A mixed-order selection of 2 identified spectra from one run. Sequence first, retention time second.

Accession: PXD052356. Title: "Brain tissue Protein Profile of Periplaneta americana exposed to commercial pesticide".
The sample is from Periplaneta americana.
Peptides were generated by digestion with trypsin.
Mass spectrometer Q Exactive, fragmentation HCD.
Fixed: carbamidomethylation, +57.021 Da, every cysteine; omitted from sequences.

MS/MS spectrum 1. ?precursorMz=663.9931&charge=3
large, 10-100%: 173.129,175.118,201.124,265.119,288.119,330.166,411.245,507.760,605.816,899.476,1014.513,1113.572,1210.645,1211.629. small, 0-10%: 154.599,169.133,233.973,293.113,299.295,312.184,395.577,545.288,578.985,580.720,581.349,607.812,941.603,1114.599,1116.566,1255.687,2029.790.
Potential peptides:
1) TVEYTADPVN(+0.98)GFNAVVHR (confident)
Ion assignments: a2 173.129, y1 175.118, b2 201.124, internal YT 265.119, internal TAD 288.119, internal EY 293.113, y2 312.184, b3 330.166, y3 411.245, y9 2+ 507.760, y5 581.349, y11 2+ 605.816, y8 899.476, y9 1014.513, y10 1113.572, y11 1210.645
Elution time: 30.7 minutes

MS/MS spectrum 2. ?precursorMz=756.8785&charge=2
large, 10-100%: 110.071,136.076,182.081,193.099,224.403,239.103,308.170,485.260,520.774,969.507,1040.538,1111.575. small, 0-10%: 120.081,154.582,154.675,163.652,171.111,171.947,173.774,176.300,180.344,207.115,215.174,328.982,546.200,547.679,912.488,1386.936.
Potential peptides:
1) VAHLSFSGLGAAYGY (confident)
Ion assignments: H immonium 110.071, F immonium 120.081, Y immonium 136.076, b2 171.111, y1 182.081, y2 239.103, b3 308.170, b10 2+ 485.260, b11 2+ 520.774, b9 912.488, b10 969.507, b11 1040.538, b12 1111.575
Elution time: 39.8 minutes